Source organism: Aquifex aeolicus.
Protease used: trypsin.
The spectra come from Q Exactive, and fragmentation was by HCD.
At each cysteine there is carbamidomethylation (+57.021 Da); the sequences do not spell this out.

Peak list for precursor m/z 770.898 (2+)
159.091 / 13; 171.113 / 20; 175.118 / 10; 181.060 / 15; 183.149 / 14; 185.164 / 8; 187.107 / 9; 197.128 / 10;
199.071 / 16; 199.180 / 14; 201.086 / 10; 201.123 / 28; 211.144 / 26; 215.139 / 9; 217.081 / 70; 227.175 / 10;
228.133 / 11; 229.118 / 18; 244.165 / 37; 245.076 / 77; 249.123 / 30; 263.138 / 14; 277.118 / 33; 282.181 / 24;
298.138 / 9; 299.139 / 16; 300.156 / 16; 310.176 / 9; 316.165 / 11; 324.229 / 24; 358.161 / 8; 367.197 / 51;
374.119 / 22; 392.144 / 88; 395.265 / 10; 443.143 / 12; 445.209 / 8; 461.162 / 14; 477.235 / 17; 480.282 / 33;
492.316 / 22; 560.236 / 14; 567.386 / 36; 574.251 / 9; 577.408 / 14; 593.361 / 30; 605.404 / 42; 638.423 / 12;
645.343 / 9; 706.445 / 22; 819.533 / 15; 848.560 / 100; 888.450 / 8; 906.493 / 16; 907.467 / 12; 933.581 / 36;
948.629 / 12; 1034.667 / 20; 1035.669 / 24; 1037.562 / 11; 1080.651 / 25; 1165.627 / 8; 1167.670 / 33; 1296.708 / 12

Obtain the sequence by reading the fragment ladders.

The precursor ion at m/z 770.898 carries charge 2+, so its neutral mass is 1539.781 Da.

The y series goes from the C-terminus, and its starting value is water plus a proton (19.018):
y2 310.176: +291.158 = possibly K + Y (order not shown)
y3 367.197: +57.021 = G
y4 480.282: +113.085 = L/I
y5 593.361: +113.079 = L/I
y6 706.445: +113.084 = L/I
y7 819.533: +113.088 = L/I
y8 933.581: +114.048 = N
y9 1080.651: +147.070 = F
y10 1167.670: +87.019 = S
y11 1296.708: +129.038 = E
Delta (MH+ - last y): 244.08 = possibly D + E, or M(+15.99) + P (order not shown)

Series: b; read from: N-terminus; start: a proton (1.007):
b2 245.076: +244.069 = possibly D + E, or M(+15.99) + P (order not shown)
b3 374.119: +129.043 = E

These steps get as far as (244.069 Da)ESFNLLLLG(291.158 Da), leaving the gaps open. Mass does not tell L from I, so L stands for either.

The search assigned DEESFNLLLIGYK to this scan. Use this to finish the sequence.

244.069: DE, 244.070 by calculation
291.158: YK, 291.158 by calculation
Calculated mass 1539.782 Da; observed 1539.781 Da.

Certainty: 0.99
Explained peaks: 245.076 = b2, 217.081 = a2, 367.197 = y3, 933.581 = y8, 480.282 = y4, 1167.670 = y10, 593.361 = y5, 1080.651 = y9, 374.119 = b3, 706.445 = y6, 819.533 = y7, 443.143 = b4-H2O, 1296.708 = y11, 310.176 = y2